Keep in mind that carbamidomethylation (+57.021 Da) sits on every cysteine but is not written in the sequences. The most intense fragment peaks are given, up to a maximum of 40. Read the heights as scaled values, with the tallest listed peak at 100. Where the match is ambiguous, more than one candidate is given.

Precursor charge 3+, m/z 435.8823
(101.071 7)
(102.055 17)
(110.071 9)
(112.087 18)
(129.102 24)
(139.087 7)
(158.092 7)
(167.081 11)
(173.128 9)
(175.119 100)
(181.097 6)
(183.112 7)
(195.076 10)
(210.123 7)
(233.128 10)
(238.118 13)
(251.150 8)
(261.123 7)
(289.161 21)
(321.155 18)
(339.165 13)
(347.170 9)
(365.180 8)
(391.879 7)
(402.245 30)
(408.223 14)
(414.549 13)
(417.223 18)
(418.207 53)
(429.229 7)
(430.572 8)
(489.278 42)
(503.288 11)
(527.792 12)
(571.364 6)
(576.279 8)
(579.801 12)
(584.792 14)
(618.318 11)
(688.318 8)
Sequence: M[+15.9949]NRVGNESLNR
Reliability: near certain, 99%
Elemental formula: C50H88N20O19S
Theoretical neutral mass: 1304.6255 Da
From protein: DNA-directed RNA polymerase I subunit RPA49 (POLR1E, Q9GZS1)
Organism: Homo sapiens
Measured neutral mass: 1304.625 Da
Fragment ions: imm(E) 102.055; imm(R-NH3) 112.087; y1-NH3+ 158.092; y1+ 175.119; y2+ 289.161; y3+ 402.245; prec-CH4SO+++ 414.549; y4+ 489.278; y10++ 579.801; y5+ 618.318; b6+ 688.318

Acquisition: The sample was taken from Homo sapiens. Sample details: strain: HEK293T; material: cells. For digestion, trypsin was used. The technique used to fragment the peptides was HCD.